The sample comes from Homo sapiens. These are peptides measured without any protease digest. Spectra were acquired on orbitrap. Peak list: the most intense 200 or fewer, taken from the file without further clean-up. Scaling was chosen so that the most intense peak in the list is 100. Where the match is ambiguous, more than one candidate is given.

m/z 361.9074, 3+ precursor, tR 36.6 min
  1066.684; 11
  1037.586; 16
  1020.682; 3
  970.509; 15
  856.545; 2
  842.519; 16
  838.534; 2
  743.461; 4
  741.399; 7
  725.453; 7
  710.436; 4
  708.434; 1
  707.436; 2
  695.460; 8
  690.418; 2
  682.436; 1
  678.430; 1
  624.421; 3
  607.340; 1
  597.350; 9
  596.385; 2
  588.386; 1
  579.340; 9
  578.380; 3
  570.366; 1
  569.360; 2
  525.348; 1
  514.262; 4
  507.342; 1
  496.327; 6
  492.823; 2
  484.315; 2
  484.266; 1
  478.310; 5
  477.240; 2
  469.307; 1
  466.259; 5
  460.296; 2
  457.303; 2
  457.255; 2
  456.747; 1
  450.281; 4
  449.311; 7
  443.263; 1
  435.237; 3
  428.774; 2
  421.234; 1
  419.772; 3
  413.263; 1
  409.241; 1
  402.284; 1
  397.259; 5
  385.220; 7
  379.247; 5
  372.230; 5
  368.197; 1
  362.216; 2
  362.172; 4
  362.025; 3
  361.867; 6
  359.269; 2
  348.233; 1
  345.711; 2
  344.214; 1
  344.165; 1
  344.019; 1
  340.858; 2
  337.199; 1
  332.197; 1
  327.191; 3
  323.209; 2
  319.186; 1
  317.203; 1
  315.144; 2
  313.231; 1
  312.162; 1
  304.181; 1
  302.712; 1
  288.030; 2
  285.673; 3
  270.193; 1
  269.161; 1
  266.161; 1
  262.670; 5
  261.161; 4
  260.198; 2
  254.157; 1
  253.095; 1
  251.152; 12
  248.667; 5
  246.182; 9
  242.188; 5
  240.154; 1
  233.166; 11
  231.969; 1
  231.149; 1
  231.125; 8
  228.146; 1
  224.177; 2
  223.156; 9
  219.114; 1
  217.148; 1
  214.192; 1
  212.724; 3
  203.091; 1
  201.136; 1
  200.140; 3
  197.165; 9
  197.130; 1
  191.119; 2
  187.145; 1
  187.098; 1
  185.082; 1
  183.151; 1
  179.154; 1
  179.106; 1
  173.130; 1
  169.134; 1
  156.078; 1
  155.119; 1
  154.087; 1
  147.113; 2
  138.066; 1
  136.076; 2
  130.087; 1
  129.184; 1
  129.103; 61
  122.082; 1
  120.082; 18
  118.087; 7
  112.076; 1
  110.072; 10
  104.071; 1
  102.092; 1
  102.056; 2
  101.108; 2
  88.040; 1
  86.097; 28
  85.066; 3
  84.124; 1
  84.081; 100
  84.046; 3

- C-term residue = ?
  V = valine.

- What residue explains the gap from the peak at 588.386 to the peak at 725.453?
  The step is 137.067; histidine (H) has residue mass 137.059 and matches it.

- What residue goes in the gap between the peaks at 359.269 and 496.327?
  Spacing 137.058 -> histidine (H), residue mass 137.059.

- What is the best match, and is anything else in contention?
  KLFAKHIKV (prob. 99%)

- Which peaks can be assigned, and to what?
  118.087 (y1 +V) | 246.182 (y2 +K) | 359.269 (y3 +I) | 496.327 (y4 +H) | 248.667 (y4^2) | 624.421 (y5 +K) | 695.460 (y6 +A) | 348.233 (y6^2) | 478.310 (y8^2 +LF) | 242.188 (b2 +KL) | 460.296 (b4 +FA) | 588.386 (b5 +K) | 725.453 (b6 +H) | 838.534 (b7 +I) | 419.772 (b7^2) | 240.154 (y4-NH3^2) | 678.430 (y6-NH3) | 224.177 (b2-H2O) | 372.230 (b3-NH3) | 443.263 (b4-NH3) | 707.436 (b6-H2O) | 101.108 (a1) | 214.192 (a2) | 332.197 (internal LFA) | 337.199 (internal AKH) | 379.247 (internal KHI) | 450.281 (internal AKHI) | 484.266 (internal FAKH) | 507.342 (internal KHIK) | 84.081 (immonium K-NH3) | 86.097 (immonium L/I) | 110.072 (immonium H) | 120.082 (immonium F) | 708.434 (b6-H2O isotope)

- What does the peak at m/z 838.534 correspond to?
  m/z 838.534 represents b7, namely the first 7 residues (KLFAKHI), charge 1+.